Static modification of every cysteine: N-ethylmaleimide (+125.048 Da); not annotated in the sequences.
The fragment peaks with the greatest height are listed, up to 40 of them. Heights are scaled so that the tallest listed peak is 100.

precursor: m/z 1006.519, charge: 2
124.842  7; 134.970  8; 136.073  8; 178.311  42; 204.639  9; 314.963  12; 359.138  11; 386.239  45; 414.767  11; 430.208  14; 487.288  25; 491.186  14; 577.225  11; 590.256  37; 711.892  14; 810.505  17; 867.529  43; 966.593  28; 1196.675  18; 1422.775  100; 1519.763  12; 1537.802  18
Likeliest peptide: VGNGFDPETEVGPLITPAAK, probability 90%
Chemical formula: C90H142N22O30
Matched intensity: 68%
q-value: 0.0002
Precursor neutral mass: 2011.023 Da
Stretches of unproven order: V1-F5, P7-E8, T9-E10, P13-I15, P17-K20
Labelled peaks: 386.239: y4; 487.288: y5; 590.256: b6; 711.892: y14++; 810.505: y8; 867.529: y9; 966.593: y10; 1196.675: y12; 1422.775: y14; 1537.802: y15

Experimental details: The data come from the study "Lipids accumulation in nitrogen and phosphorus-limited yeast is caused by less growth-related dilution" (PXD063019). Organisms in this study: Yarrowia lipolytica and Rhodotorula toruloides. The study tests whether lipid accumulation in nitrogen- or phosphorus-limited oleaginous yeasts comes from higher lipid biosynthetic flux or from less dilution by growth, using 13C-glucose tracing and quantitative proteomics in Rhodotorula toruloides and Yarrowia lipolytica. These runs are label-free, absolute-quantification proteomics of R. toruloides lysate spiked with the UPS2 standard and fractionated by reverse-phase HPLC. Protease for the digest: trypsin. Spectra were acquired by HCD fragmentation.